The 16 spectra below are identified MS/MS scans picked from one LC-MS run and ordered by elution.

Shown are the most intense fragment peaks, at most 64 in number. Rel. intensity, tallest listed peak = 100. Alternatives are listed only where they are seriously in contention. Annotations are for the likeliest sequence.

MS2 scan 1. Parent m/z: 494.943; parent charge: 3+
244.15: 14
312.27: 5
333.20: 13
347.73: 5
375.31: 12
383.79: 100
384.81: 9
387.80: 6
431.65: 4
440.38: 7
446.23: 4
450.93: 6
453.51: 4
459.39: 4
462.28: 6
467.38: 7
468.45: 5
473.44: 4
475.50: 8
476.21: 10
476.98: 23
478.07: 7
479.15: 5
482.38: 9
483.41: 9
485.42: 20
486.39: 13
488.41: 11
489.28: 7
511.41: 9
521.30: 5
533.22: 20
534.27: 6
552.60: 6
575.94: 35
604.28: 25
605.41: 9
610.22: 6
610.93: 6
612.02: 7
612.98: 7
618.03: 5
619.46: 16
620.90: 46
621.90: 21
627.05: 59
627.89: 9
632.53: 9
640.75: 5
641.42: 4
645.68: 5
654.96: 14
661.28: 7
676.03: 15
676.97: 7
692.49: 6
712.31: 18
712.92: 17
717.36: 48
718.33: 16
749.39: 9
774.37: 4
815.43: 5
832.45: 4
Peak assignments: {"y3+": 333.20, "b6++": 383.79, "b7++": 440.38, "y4+": 462.28, "y9++": 473.44, "b8++": 476.21, "b9++": 511.41, "b4-NH3+": 521.30, "y5+": 533.22, "y5+ 13C": 534.27, "b10++": 575.94, "y6+": 604.28, "y6+ 13C": 605.41, "b11++": 619.46, "b12++ or y12-H2O++": 654.96, "y7+": 717.36, "y7+ 13C": 718.33, "y8+": 832.45}
Candidate: RRPQIDIAAESAR (prob. 0.99)

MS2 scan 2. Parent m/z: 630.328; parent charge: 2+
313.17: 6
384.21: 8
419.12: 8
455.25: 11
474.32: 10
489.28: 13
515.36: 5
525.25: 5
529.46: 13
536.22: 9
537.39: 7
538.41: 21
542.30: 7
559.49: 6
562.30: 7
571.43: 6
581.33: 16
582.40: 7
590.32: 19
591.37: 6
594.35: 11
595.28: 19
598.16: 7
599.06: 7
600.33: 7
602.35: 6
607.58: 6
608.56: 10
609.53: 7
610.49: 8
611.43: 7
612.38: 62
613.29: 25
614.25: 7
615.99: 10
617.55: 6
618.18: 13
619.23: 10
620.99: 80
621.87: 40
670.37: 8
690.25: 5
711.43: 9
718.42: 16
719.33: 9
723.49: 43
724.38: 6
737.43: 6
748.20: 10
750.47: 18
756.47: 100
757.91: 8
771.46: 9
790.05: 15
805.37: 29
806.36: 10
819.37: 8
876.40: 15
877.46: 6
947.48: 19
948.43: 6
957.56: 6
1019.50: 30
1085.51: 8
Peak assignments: {"b3+": 313.17, "b4+": 384.21, "b5+": 455.25, "y8++": 474.32, "y3+": 489.28, "b6-NH3+": 525.25, "y9++": 538.41, "b6+": 542.30, "y4+": 590.32, "y4+ 13C": 591.37, "parent-H2O++": 620.99, "b7+": 670.37, "y5+": 718.42, "y5+ 13C": 719.33, "b8+": 771.46, "y6+": 805.37, "y6+ 13C": 806.36, "y7+": 876.40, "y7+ 13C": 877.46, "y8+": 947.48, "y8+ 13C": 948.43, "b9+": 957.56, "b10+": 1085.51}
Candidate: ALQAASQTWQR (prob. 0.99)

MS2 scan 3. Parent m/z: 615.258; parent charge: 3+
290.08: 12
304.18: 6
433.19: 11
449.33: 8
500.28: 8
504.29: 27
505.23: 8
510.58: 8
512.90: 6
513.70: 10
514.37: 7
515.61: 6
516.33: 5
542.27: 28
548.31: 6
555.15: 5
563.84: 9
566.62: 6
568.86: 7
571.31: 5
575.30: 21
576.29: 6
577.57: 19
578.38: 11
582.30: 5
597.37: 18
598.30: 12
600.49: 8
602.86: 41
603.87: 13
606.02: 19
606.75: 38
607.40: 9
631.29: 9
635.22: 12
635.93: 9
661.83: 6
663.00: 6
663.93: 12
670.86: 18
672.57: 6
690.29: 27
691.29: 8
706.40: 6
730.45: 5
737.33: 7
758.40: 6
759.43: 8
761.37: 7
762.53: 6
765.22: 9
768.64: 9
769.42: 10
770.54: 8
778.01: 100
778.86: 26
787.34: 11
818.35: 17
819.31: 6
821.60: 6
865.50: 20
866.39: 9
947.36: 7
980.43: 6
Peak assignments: {"b2+": 290.08, "y2+": 304.18, "y3+": 433.19, "b4+": 500.28, "y4+": 504.29, "y4+ 13C": 505.23, "b8++": 513.70, "b9++": 542.27, "y5+": 575.30, "y5+ 13C": 576.29, "b11++": 635.22, "y12-H2O++": 663.93, "b12++": 670.86, "y6+": 690.29, "y6+ 13C": 691.29, "b13++": 706.40, "y7+": 761.37, "y14++": 778.01, "y8+": 818.35, "y8+ 13C": 819.31, "y9+": 947.36}
Candidate: C[Carbamidomethyl]EPLHMEEGADAAEER (prob. 0.99)

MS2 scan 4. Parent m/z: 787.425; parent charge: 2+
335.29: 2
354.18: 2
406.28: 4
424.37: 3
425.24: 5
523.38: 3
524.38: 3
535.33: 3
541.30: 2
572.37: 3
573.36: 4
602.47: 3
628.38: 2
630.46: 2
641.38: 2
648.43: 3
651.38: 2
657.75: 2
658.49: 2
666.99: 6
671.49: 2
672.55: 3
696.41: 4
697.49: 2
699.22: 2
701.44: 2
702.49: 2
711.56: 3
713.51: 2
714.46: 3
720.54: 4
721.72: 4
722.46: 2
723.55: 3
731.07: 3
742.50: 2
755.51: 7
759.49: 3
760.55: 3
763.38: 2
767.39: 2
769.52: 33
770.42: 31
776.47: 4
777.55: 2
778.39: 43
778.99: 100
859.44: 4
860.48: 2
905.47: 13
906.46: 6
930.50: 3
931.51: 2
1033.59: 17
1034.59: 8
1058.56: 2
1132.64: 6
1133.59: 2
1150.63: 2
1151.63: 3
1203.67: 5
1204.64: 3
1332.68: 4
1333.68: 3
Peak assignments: {"y3+": 335.29, "b3-NH3+": 354.18, "y4+": 406.28, "b4-H2O+": 424.37, "b4-NH3+": 425.24, "b5-H2O+": 523.38, "y5+": 535.33, "b5+": 541.30, "y11++": 602.47, "y6-H2O+": 630.46, "y6+": 648.43, "b6-H2O+": 651.38, "y12++": 666.99, "y13++": 723.55, "y7-NH3+": 759.49, "y7+": 776.47, "y7+ 13C": 777.55, "parent-H2O++": 778.39, "y8+": 905.47, "y8+ 13C": 906.46, "y9+": 1033.59, "y9+ 13C": 1034.59, "y10+": 1132.64, "y10+ 13C": 1133.59, "b10-H2O+": 1150.63, "b10-NH3+": 1151.63, "y11+": 1203.67, "y11+ 13C": 1204.64, "y12+": 1332.68, "y12+ 13C": 1333.68}
Candidate: QLEAVKEQLEATSK (prob. 0.99)

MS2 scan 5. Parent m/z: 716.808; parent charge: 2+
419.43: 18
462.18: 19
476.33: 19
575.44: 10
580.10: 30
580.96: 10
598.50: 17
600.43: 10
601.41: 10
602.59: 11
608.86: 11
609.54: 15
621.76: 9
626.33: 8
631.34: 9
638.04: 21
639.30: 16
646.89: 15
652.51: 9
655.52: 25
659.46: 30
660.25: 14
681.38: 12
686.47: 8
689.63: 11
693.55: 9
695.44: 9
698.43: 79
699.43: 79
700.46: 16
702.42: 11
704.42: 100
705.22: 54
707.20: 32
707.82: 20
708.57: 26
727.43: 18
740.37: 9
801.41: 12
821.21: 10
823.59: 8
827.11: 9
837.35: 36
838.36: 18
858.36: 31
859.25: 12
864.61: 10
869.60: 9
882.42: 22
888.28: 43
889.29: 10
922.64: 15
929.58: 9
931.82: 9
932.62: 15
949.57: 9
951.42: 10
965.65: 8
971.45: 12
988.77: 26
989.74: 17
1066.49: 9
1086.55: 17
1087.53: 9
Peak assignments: {"b3+": 462.18, "b4+": 575.44, "y5+": 626.33, "parent-H2O++": 707.82, "y6+": 727.43, "y7+": 858.36, "y7+ 13C": 859.25, "y8+": 971.45, "y9+": 1086.55, "y9+ 13C": 1087.53}
Candidate: C[Carbamidomethyl]WDIMTQAHDR (prob. 0.90)

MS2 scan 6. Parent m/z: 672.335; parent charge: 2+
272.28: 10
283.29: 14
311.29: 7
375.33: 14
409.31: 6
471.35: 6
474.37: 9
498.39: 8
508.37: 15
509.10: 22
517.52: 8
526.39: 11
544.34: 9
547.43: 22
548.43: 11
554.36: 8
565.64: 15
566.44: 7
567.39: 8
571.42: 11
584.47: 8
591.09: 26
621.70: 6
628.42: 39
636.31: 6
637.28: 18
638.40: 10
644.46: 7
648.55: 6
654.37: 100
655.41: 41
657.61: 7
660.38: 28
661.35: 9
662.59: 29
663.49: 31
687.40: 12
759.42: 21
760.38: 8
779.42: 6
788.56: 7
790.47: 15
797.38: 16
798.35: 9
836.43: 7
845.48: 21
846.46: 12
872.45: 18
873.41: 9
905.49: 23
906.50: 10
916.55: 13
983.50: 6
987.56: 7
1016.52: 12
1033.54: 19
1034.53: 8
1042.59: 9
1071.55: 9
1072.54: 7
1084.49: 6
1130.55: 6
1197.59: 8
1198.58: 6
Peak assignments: {"a2+": 283.29, "b2+": 311.29, "y8++": 517.52, "y4+": 547.43, "b4+": 554.36, "y5-H2O+": 644.46, "a5+": 654.37, "parent-H2O++": 663.49, "b6-H2O+": 779.42, "y6+": 790.47, "b6+": 797.38, "b6+ 13C": 798.35, "y7+": 905.49, "y7+ 13C": 906.50, "b7+": 983.50, "y8-NH3+": 1016.52, "y8+": 1033.54, "y8+ 13C": 1034.53, "b8+": 1084.49, "b9+": 1197.59, "b9+ 13C": 1198.58}
Candidate: YFQDKDWTLK (prob. 0.99)

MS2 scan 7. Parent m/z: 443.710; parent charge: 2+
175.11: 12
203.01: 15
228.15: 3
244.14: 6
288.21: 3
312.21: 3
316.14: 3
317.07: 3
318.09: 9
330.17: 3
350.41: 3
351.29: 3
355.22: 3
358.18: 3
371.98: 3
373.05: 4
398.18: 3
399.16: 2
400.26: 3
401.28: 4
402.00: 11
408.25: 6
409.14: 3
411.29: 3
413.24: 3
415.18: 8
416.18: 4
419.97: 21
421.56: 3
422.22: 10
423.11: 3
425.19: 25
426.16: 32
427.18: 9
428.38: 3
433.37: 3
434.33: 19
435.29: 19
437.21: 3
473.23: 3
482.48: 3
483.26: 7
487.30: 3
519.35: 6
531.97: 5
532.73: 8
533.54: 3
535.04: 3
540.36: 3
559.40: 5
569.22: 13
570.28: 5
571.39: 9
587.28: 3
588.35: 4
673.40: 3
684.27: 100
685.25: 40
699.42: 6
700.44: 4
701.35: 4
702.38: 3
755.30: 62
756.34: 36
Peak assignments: {"a2+": 175.11, "b2+": 203.01, "b3+": 318.09, "y4+": 422.22, "y4+ 13C": 423.11, "y5+": 569.22, "y5+ 13C": 570.28, "y6+": 684.27, "y6+ 13C": 685.25, "y7+": 755.30, "y7+ 13C": 756.34}
Candidate: MADFGFAK (prob. 0.95)

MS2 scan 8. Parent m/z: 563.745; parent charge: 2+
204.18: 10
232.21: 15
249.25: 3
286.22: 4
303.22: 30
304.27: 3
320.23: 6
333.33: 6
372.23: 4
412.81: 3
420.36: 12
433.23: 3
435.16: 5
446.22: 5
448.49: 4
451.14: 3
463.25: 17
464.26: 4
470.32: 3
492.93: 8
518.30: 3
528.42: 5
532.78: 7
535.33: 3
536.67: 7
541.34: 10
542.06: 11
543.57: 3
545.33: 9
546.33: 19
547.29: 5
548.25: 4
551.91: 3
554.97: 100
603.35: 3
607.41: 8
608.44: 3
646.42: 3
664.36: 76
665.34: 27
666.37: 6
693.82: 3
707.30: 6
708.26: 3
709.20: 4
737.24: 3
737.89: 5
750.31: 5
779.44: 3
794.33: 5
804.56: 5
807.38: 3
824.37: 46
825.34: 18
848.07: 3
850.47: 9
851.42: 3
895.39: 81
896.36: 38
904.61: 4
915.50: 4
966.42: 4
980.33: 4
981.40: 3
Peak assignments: {"a2+": 204.18, "b2+": 232.21, "b3+": 303.22, "y2+": 333.33, "y6++": 412.81, "y3+": 420.36, "b4+": 463.25, "b4+ 13C": 464.26, "parent-H2O++": 554.97, "y5-H2O+": 646.42, "y5+": 664.36, "y5+ 13C": 665.34, "b6+": 707.30, "b6+ 13C": 708.26, "b7+": 794.33, "y6+": 824.37, "y6+ 13C": 825.34, "y7+": 895.39, "y7+ 13C": 896.36}
Candidate: C[Carbamidomethyl]AAC[Carbamidomethyl]PFSWK (prob. 0.99)

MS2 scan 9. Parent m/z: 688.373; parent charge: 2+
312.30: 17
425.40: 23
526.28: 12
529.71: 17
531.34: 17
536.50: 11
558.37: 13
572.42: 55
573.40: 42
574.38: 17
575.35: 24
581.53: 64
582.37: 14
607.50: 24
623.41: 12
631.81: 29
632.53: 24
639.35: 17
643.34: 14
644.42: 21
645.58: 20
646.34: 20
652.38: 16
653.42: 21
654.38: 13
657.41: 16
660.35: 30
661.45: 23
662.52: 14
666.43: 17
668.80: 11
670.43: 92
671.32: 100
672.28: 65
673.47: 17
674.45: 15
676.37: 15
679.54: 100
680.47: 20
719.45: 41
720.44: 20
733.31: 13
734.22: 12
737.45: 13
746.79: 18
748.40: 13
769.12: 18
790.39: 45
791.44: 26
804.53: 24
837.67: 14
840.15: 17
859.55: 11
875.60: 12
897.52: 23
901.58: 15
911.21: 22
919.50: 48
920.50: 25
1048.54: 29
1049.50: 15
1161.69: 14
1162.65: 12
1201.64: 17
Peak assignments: {"y2+": 312.30, "y3+": 425.40, "a5+": 558.37, "y4+": 572.42, "y9++": 581.53, "b6-H2O+": 639.35, "b6+": 657.41, "parent-H2O++": 679.54, "y5+": 719.45, "y5+ 13C": 720.44, "y6+": 790.39, "y6+ 13C": 791.44, "b7+": 804.53, "y7+": 919.50, "y7+ 13C": 920.50, "y8+": 1048.54, "y8+ 13C": 1049.50, "y9+": 1161.69, "y9+ 13C": 1162.65, "b10+": 1201.64}
Candidate: LTLEEAFFLHR (prob. 0.99)

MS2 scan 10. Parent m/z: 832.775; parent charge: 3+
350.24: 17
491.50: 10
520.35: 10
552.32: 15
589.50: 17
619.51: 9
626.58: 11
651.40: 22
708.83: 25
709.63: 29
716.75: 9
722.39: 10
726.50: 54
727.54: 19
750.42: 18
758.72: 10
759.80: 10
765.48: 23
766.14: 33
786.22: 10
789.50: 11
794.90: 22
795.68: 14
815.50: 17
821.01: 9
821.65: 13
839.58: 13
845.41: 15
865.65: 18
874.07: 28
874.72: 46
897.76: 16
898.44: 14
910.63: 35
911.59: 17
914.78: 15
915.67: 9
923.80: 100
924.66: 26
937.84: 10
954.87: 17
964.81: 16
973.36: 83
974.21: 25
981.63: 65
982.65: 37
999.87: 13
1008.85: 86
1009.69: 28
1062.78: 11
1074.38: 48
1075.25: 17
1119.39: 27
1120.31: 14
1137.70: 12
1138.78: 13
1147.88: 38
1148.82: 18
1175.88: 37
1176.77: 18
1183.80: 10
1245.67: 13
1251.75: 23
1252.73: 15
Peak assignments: {"b3+": 350.24, "y9++": 491.50, "b5+": 552.32, "y5+": 589.50, "y12++": 626.58, "b6+": 651.40, "b14++ or b21+++": 708.83, "a7+": 722.39, "y6+": 726.50, "y6+ 13C": 727.54, "b7+": 750.42, "b15++": 758.72, "y23+++": 789.50, "y7+": 839.58, "y17++": 874.07, "y8+": 910.63, "y8+ 13C": 911.59, "y18++": 923.80, "b19++": 954.87, "y19++": 973.36, "y9+": 981.63, "y9+ 13C": 982.65, "y20++": 1008.85, "b21++ or y10-H2O+": 1062.78, "y21++": 1074.38, "b22++": 1119.39, "y11+": 1137.70, "y22++": 1147.88, "b23++": 1175.88, "b12+": 1245.67, "y12+": 1251.75, "y12+ 13C": 1252.73}
Candidate: MAFMAVVASHTVNGVAAIHSEIIK (prob. 0.99)

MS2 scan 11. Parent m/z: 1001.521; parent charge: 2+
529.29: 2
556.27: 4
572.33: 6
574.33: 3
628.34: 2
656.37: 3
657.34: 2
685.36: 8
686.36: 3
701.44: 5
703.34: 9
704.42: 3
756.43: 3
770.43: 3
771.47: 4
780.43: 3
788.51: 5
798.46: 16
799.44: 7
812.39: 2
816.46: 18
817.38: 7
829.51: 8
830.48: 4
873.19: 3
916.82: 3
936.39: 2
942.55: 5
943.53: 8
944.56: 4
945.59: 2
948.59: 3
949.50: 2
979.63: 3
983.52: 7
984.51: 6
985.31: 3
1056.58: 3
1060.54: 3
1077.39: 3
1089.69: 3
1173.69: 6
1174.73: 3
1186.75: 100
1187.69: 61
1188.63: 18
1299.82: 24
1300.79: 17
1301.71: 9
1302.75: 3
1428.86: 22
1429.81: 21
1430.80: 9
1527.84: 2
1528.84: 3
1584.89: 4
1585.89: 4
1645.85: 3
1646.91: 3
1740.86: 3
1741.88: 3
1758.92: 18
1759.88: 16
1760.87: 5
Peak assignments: {"b6-H2O+": 556.27, "y5+": 572.33, "b6+": 574.33, "b7-H2O+": 685.36, "y6+": 701.44, "b7+": 703.34, "b7+ 13C": 704.42, "a8+": 788.51, "b8-H2O+": 798.46, "y7-NH3+": 812.39, "b8+": 816.46, "b8+ 13C": 817.38, "y7+": 829.51, "y7+ 13C": 830.48, "y15++": 873.19, "y8+": 942.55, "b10+": 1060.54, "y9+": 1089.69, "b11+": 1173.69, "b11+ 13C": 1174.73, "y10+": 1186.75, "y10+ 13C": 1187.69, "y11+": 1299.82, "y11+ 13C": 1300.79, "y12+": 1428.86, "y12+ 13C": 1429.81, "b13+": 1430.80, "y13+": 1527.84, "y14+": 1584.89, "y14+ 13C": 1585.89, "b15+": 1645.85, "b15+ 13C": 1646.91, "b16-H2O+": 1740.86, "b16-NH3+": 1741.88, "b16+": 1758.92, "b16+ 13C": 1759.88}
Candidate: IGSC[Carbamidomethyl]GVELPFLQESQIPK (prob. 0.99)

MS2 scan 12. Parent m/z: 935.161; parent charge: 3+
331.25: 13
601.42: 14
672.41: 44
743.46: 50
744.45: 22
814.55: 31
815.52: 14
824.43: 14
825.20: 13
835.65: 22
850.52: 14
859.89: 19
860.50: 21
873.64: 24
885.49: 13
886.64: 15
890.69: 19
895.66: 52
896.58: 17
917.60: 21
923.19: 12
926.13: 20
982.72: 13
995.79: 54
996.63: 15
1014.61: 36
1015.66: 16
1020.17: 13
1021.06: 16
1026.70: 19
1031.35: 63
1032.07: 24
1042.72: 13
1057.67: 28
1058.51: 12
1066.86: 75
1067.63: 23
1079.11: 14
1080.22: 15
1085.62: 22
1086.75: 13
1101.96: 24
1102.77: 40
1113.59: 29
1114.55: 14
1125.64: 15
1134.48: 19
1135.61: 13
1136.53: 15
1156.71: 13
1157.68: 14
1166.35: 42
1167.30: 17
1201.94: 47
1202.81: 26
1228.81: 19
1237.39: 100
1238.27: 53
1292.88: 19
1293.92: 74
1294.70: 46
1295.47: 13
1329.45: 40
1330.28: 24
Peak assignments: {"y3+": 331.25, "y6+": 601.42, "y7+": 672.41, "y8+": 743.46, "y8+ 13C": 744.45, "y9+": 814.55, "y9+ 13C": 815.52, "b17++": 824.43, "b18++": 859.89, "b19-H2O++": 886.64, "b19++": 895.66, "b21++": 995.79, "y11+": 1014.61, "y11+ 13C": 1015.66, "b22++": 1031.35, "b23-H2O++": 1057.67, "b23++": 1066.86, "y12+": 1085.62, "y12+ 13C": 1086.75, "b24++": 1101.96, "y13+": 1156.71, "b25++": 1166.35, "b26++": 1201.94, "b27++": 1237.39, "b28++": 1293.92, "b29++": 1329.45}
Candidate: GRPITPEQAAEVNAAAAAAAEAAAQAALAK (prob. 0.99)

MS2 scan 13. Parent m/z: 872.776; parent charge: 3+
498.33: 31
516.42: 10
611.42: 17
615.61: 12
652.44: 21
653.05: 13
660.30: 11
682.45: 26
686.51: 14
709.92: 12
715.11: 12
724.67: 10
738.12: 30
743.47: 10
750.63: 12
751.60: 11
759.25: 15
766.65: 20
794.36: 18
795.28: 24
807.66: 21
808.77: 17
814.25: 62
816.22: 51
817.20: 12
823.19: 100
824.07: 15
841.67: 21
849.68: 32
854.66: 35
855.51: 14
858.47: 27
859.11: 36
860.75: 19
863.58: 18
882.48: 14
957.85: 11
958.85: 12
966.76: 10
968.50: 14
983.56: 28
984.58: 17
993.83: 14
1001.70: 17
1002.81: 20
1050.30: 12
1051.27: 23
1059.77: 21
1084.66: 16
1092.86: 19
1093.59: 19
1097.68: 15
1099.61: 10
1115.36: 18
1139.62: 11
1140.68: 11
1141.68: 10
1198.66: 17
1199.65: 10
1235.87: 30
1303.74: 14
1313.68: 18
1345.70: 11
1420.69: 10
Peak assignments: {"y4-H2O+": 498.33, "y4+": 516.42, "y11++": 652.44, "y6+": 686.51, "y12++": 709.92, "y13++": 759.25, "y7+": 849.68, "b8+": 968.50, "b17++": 1001.70, "b18++": 1051.27, "y9+": 1093.59, "b9+": 1099.61, "b19++": 1115.36, "b10+": 1198.66, "b10+ 13C": 1199.65, "b21++ or y21-H2O++": 1235.87, "y11+": 1303.74, "b11+": 1313.68}
Candidate: KMGYEVLFMVDPIDEYAVQQLK (prob. 0.99)

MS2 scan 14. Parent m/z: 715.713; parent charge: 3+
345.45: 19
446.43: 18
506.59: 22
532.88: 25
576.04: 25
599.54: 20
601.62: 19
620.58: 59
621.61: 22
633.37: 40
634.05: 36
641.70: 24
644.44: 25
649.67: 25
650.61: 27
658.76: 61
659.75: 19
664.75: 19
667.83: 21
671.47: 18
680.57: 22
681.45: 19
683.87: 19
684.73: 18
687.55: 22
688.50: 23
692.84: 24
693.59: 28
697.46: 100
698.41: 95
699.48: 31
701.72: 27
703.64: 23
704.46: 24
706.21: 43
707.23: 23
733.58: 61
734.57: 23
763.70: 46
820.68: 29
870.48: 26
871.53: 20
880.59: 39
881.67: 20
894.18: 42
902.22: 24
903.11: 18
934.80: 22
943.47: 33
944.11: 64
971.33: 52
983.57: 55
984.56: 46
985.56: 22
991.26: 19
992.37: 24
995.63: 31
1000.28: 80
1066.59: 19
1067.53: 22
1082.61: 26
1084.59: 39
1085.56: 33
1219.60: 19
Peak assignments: {"y4+": 506.59, "b11++": 576.04, "y5+": 620.58, "y5+ 13C": 621.61, "b12++": 633.37, "y6+": 733.58, "b14++": 763.70, "b15++": 820.68, "y7+": 880.59, "y7+ 13C": 881.67, "b16++": 894.18, "b17++": 943.47, "b18-H2O++": 991.26, "y8+": 995.63, "b18++": 1000.28, "y9+": 1082.61}
Candidate: VVLHLDGEEASDFLNFVLK (prob. 0.99)

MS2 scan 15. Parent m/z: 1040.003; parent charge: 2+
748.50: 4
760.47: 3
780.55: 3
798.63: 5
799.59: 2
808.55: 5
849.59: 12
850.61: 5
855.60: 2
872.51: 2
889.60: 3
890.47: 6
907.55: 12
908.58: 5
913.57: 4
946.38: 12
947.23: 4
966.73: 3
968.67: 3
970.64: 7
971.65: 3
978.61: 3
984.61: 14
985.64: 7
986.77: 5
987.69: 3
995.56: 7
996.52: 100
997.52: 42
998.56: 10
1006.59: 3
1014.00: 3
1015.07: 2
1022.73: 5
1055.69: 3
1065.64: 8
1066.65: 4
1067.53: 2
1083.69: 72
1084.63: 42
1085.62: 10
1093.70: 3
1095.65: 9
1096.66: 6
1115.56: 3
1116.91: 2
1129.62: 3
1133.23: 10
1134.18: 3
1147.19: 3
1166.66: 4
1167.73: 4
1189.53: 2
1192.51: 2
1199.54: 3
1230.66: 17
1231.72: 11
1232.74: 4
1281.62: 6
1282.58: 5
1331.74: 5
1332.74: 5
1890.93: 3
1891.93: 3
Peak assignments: {"y7+": 748.50, "b7-H2O+": 780.55, "b7+": 798.63, "b7+ 13C": 799.59, "y8+": 849.59, "y8+ 13C": 850.61, "b8+": 913.57, "y9-H2O+": 978.61, "b9+": 984.61, "b9+ 13C": 985.64, "y9+": 996.52, "y9+ 13C": 997.52, "a10+": 1055.69, "b10-H2O+": 1065.64, "b10-H2O+ 13C": 1066.65, "b10+": 1083.69, "b10+ 13C": 1084.63, "y10+": 1095.65, "y10+ 13C": 1096.66, "y11+": 1166.66, "b11+": 1230.66, "b11+ 13C": 1231.72, "y12+": 1281.62, "y12+ 13C": 1282.58, "b12+": 1331.74, "b12+ 13C": 1332.74, "b17+": 1890.93, "b17+ 13C": 1891.93}
Candidate: LLELDDVDAVFTNC[Carbamidomethyl]DGLVA (prob. 0.90)

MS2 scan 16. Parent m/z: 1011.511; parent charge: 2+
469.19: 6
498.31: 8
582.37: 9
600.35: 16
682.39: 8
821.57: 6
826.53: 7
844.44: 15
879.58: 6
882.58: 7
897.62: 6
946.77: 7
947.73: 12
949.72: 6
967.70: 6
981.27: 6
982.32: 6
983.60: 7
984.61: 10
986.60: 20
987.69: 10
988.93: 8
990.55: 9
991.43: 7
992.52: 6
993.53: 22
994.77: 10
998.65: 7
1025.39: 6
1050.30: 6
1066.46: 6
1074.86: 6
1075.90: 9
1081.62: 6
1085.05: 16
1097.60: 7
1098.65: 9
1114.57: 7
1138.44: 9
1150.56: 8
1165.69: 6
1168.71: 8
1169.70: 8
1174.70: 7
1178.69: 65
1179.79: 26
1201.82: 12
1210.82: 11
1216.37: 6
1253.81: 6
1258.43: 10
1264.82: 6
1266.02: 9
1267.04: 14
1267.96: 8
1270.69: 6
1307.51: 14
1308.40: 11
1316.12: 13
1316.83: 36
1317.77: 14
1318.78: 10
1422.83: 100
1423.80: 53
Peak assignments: {"b7-H2O+": 582.37, "b7+": 600.35, "y7+": 821.57, "b9-H2O+": 826.53, "b9+": 844.44, "y17++": 897.62, "y8+": 984.61, "y9+": 1081.62, "y10+": 1178.69, "y10+ 13C": 1179.79, "y12+": 1422.83, "y12+ 13C": 1423.80}
Candidate: DLEGGGAPFPPYAFLMALR (prob. 0.90)

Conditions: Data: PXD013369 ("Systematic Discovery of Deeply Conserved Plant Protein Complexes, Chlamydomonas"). Derived from Chlamydomonas reinhardtii. Protease used: trypsin. Acquired with CID fragmentation. MS2 resolution: low (0.5 m/z tolerance).